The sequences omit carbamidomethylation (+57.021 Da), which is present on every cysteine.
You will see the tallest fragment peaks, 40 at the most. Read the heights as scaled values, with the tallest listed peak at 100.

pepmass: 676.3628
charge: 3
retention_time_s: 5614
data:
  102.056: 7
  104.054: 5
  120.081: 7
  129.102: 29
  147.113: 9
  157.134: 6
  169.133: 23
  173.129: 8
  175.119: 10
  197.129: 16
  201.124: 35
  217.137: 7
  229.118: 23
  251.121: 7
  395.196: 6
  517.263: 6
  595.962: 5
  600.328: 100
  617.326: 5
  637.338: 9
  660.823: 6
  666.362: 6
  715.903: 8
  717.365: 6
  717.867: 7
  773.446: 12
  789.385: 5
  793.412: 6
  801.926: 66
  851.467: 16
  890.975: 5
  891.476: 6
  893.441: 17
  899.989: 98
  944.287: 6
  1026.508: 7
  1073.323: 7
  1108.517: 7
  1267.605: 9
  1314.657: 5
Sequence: VEPVGDVVSTRDPVKSQSK, probability 0.90
Modified residues: none
Molecular formula: C86H147N25O31
Theoretical neutral mass: 2026.0695 Da
Mass error: -1.4 ppm
Bond coverage: 7 of 18
Organism: Homo sapiens
Observed mass: 2026.067 Da
Order not fixed by the main ion series: V1-E2, G5-D6, V8-D12, P13-S18
What each peak is: 147.113 y1; 773.446 y7; 666.362 y12 2+; 715.903 y13 2+; 801.926 y15 2+; 851.467 y16 2+; 899.989 y17 2+; 600.328 y17 3+; 229.118 b2; 129.102 y1-H2O; 793.412 y15-NH3 2+; 890.975 y17-H2O 2+; 891.476 y17-NH3 2+; 717.365 b14-NH3 2+; 201.124 a2; 169.133 internal PV-CO; 197.129 internal PV; 102.056 immonium E; 717.867 b14-NH3 2+ 13C

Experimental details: The biological source of the sample is Homo sapiens. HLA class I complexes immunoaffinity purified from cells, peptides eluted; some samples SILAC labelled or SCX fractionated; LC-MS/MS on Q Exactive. Frag. method: HCD.